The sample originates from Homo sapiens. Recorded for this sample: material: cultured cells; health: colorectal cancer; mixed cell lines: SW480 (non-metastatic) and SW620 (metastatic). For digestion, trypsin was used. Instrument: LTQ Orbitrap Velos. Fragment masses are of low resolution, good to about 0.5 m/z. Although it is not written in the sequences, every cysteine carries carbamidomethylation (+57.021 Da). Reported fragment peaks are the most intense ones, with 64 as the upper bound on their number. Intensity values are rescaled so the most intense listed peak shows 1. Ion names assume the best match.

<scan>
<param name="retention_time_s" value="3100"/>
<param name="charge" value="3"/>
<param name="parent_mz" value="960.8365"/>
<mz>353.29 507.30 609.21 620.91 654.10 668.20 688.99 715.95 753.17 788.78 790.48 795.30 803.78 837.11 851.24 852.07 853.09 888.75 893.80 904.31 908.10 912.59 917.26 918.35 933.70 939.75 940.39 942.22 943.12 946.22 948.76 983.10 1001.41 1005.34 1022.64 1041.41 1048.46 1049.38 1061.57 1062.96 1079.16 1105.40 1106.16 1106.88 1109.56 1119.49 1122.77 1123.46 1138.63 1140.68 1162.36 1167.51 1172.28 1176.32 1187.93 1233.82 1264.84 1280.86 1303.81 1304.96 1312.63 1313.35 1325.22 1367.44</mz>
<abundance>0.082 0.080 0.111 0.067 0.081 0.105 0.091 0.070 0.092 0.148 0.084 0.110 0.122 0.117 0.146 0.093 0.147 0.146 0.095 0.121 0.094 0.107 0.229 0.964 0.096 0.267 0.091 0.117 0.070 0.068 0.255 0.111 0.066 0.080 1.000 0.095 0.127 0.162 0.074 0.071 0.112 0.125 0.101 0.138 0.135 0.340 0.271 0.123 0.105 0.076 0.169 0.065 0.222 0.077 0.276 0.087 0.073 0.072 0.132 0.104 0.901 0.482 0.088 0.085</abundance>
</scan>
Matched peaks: 507.30 y4, 1048.46 y9, 1105.40 y10 +G, 1176.32 y11 +A, 1022.64 y19++, 1122.77 y21++ +SI, 1172.28 y22++ +V, 1312.63 y25++ +PAL, 918.35 y26+++ +K, 788.78 b15++, 853.09 b16++ +E, 888.75 b17++ +A, 917.26 b18++ +G, 1187.93 b23++, 1303.81 y25-H2O++, 908.10 b18-H2O++, 688.99 y13++ or b13++, 753.17 b14++ or y14++
Sequence: KKPALVSIPEDVVQAEAGGM(ox)HTVCLSK (prob. 0.90)
PTMs: oxidation on M20
Molecular formula: C124H210N34O40S2
Matched intensity: 48%
Bonds covered: 10 of 26
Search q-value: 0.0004
Protein: Regulator of chromosome condensation (RCC1, P18754)
Protein positions: 58-84
Neutral mass: 2879.488 Da
Stretches of unproven order: P3-L5, S7-I8, P9-A15, G19-V23, C24-K27